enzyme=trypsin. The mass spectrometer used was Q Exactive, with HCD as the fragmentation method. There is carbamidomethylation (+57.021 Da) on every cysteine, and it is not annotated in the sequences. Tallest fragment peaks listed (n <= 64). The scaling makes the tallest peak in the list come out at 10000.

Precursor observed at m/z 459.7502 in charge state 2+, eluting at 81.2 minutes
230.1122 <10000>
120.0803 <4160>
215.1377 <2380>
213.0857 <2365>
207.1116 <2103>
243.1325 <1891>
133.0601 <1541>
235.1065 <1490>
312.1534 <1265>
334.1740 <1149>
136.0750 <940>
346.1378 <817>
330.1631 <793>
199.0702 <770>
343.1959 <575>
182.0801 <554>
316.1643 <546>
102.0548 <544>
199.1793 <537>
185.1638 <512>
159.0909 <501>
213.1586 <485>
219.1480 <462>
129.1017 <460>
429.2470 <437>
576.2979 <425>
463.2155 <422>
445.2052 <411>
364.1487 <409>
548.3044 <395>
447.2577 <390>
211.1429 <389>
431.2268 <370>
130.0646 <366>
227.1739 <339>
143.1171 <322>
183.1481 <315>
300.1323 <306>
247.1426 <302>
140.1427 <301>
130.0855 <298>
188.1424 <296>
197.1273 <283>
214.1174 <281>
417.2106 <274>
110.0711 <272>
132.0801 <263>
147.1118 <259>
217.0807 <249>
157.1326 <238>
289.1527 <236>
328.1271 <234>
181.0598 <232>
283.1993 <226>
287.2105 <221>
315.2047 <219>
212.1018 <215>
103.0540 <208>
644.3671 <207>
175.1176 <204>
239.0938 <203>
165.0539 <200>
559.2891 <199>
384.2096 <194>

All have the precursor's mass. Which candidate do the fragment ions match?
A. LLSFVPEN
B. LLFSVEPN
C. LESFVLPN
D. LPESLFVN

The answer is C. The b and y ions that match come to 2 for A, 3 for B, 6 for C and 2 for D.

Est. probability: 0.95
Interpreted peaks:
230.1122	y2+
120.0803	F immonium
215.1377	a2+
213.0857	y2-NH3+
207.1116	int(SF-CO)
243.1325	b2+
133.0601	y1+
235.1065	int(SF)
312.1534	b3-H2O+
334.1740	int(SFV)
346.1378	int(ESF-H2O)
330.1631	b3+
199.0702	int(ES-H2O)
343.1959	y3+
316.1643	int(SFV-H2O)
102.0548	E immonium
185.1638	int(VL-CO)
213.1586	int(VL)
219.1480	int(FV-CO)
576.2979	b5+
463.2155	int(ESFV)
364.1487	int(ESF)
548.3044	a5+
447.2577	int(SFVL)
211.1429	int(LP)
183.1481	int(LP-CO)
247.1426	int(FV)
217.0807	int(ES)
212.1018	y2-H2O+